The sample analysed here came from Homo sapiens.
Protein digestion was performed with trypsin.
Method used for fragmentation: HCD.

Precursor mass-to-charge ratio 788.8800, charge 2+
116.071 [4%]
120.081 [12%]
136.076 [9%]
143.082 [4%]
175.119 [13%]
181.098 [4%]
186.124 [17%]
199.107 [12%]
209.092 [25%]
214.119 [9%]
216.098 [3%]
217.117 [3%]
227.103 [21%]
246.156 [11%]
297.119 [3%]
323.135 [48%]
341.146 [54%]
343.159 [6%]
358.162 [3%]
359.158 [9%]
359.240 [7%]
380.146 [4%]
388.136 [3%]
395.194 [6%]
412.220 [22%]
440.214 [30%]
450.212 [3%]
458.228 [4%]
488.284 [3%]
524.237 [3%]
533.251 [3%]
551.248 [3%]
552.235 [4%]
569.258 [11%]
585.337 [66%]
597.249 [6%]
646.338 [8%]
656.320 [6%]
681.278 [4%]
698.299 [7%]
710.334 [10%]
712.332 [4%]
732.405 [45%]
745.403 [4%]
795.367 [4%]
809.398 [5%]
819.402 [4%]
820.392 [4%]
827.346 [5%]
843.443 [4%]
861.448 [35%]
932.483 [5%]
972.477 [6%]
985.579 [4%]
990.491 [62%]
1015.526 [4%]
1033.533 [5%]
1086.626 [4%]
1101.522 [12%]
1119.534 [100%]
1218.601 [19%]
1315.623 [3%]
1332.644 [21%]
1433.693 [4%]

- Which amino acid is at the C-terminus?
  R = arginine.

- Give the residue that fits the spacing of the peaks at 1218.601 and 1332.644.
  A residue mass of 114.043, that of asparagine (N), matches the observed gap of 114.043.

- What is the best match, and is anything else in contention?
  - (ac)-TTNVEEEFPELAR (confidence 99%)

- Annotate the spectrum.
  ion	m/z
y9	1119.534
y5	585.337
y8	990.491
b3-H2O	341.146
y6	732.405
y7	861.448
b4-H2O	440.214
y11	1332.644
b2-H2O	227.103
y10	1218.601
internal NV-CO	186.124
y1	175.119
y9-H2O	1101.522
Imm-F	120.081
b5-H2O	569.258
y2	246.156
b3	359.158
internal NV	214.119
y3	359.240
b6-H2O	698.299
y8-H2O	972.477
b7-H2O	827.346
a1	116.071
b4	458.228
y12	1433.693
y7-H2O	843.443
internal TN	216.098
y11-NH3	1315.623
y4	488.284
internal VEE	358.162
a2	217.117
internal EEE	388.136

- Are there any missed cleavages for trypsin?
  None.

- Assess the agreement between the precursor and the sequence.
  The calculated value is m/z 788.8781, and the resulting error is +2.4 ppm.